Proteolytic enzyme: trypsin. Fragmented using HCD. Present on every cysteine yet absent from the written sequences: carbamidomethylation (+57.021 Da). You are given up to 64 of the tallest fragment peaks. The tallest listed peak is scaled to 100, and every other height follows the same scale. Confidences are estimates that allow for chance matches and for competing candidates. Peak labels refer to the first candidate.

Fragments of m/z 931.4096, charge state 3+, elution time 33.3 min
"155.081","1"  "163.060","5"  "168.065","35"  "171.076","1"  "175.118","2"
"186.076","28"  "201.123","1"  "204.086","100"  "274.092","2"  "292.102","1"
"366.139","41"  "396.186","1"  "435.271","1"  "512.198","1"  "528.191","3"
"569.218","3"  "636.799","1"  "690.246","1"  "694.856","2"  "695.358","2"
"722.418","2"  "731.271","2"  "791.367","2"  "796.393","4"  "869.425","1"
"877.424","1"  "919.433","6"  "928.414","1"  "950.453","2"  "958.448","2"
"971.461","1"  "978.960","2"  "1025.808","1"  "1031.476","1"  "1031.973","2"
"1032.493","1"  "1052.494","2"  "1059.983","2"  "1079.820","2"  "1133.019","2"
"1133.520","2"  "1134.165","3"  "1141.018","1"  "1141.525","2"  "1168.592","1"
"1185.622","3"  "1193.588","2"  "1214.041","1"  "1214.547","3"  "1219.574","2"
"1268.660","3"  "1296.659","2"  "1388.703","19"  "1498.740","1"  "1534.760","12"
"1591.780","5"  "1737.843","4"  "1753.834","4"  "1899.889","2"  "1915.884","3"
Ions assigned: 175.12 = y1 | 435.27 = y3 | 722.42 = y6 | 168.07 = HexNAc-2H2O | 186.08 = HexNAc-H2O | 204.09 = HexNAc | 366.14 = HexHexNAc | 512.20 = HexHexNAcFuc | 528.19 = Hex2HexNAc | 694.86 = Y1++ | 796.39 = Y2++ | 869.43 = Y2+Fuc++ | 877.42 = Y3++ | 958.45 = Y4++ | 1185.62 = Y0 | 1388.70 = Y1 | 1534.76 = Y1+Fuc | 1591.78 = Y2 | 1737.84 = Y2+Fuc | 1753.83 = Y3 | 1915.88 = Y4 | 201.12 = int. VT | 695.36 = Y1++ 13C
Rank 1: SYNVTSVLFR with an N-glycan of about 1607 Da, composition not settled 90%
Observed mass: 2791.207 Da